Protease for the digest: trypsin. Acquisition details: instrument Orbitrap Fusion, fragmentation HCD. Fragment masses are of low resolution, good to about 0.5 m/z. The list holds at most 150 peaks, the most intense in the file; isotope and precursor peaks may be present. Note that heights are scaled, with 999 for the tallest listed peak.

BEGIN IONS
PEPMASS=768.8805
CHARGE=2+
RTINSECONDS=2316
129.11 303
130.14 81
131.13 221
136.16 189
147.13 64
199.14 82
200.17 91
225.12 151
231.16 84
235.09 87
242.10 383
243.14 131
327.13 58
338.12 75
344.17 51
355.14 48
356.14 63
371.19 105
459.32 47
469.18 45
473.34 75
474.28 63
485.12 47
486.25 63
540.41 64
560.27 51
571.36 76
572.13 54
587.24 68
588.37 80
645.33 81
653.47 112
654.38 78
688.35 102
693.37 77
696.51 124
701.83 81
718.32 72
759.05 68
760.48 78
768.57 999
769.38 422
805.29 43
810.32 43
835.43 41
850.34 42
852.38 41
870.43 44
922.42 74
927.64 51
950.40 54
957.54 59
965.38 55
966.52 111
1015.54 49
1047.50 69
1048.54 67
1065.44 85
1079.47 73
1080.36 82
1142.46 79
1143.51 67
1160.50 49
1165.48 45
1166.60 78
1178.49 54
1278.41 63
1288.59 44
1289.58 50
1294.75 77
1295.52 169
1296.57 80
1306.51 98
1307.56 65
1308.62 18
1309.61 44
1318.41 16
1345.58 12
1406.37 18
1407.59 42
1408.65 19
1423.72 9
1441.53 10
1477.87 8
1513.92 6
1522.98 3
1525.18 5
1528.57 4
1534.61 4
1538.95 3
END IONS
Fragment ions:
231.16,y2 +IV
473.34,y4 +KN
688.35,y6 +TN
835.43,y7 +F
922.42,y8 +S
1166.60,y10 +DE
1295.52,y11 +E
1423.72,y12 +Q
242.10,b2 +LQ
371.19,b3 +E
486.25,b4 +D
950.40,b8
1306.51,b11 +NKN
327.13,y3-H2O
225.12,b2-NH3
469.18,b4-NH3
1288.59,b11-H2O
1289.58,b11-NH3
1296.57,y11 isotope
1307.56,b11 isotope
Best candidate: LQEDESFTNKNIV (very high, 99%)
Chemical formula: C66H105N17O25; Theoretical neutral mass: 1535.7468 Da; Mass error: -0.2 ppm; Share of listed intensity explained: 24%; Bonds covered: 10 of 12; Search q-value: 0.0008; Measured neutral mass: 1535.746 Da; Peptide ends: one end was not made by the enzyme; Residues whose order the peaks leave open: K10-N11, I12-V13